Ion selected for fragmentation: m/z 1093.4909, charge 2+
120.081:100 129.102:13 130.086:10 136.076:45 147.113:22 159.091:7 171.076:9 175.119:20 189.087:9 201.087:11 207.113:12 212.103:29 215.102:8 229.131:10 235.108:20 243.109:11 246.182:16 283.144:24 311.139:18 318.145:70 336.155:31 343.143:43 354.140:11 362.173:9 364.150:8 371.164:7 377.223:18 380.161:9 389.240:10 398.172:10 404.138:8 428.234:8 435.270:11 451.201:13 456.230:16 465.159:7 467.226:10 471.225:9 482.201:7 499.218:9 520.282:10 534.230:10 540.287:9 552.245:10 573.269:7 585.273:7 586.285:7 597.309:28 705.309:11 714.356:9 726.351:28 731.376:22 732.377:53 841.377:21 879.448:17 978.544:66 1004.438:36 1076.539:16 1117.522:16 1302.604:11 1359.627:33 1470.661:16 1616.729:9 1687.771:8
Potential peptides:
  TSFYAEQGGQIYDEGYMVK - very strong, 99%
Modified residues: none; Chemical formula: C98H140N22O33S; Monoisotopic mass: 2184.9674 Da; Precursor error: -0.1 ppm; Bond coverage: 15 of 18; Observed mass: 2184.967 Da
Peak annotations:
120.081 100 immonium F
129.102 13 y1-H2O
130.086 10 y1-NH3
136.076 45 immonium Y
147.113 22 y1
159.091 7 none
171.076 9 b2-H2O
175.119 20 none
189.087 9 b2
201.087 11 AE internal
207.113 12 SF-CO internal
212.103 29 none
215.102 8 none
229.131 10 none
235.108 20 SF internal
243.109 11 QGG internal
246.182 16 y2
283.144 24 FY-CO internal
311.139 18 FY internal
318.145 70 b3-H2O
336.155 31 b3
343.143 43 none
354.140 11 none
362.173 9 none
364.150 8 YAE internal
371.164 7 none
377.223 18 y3
380.161 9 SFY-H2O internal
389.240 10 none
398.172 10 SFY internal
404.138 8 none
428.234 8 none
435.270 11 none
451.201 13 GYMV internal
456.230 16 none
465.159 7 YDEG internal
467.226 10 none
471.225 9 a4
482.201 7 none
499.218 9 b4
520.282 10 none
534.230 10 none
540.287 9 y4
552.245 10 b5-H2O
573.269 7 none
585.273 7 none
586.285 7 none
597.309 28 y5
705.309 11 none
714.356 9 none
726.351 28 y6
731.376 22 none
732.377 53 none
841.377 21 y7
879.448 17 none
978.544 66 none
1004.438 36 y8
1076.539 16 none
1117.522 16 y9
1302.604 11 y11
1359.627 33 y12
1470.661 16 y13-NH3
1616.729 9 y14
1687.771 8 y15

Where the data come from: The study's record names Spodoptera frugiperda and Trichoplusia ni. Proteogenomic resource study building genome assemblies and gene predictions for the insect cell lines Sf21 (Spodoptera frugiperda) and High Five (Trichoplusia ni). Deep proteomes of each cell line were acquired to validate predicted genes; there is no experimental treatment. Recorded for this sample: strain: Sf21; material: cells; extract: tryptic peptides, high pH reversed-phase prefractionated; method: MaxQuant Andromeda peak list, HCD FTMS. Proteins were subjected to digestion with trypsin. Fragment peaks have been charge-reduced to 1+ wherever their charge could be determined.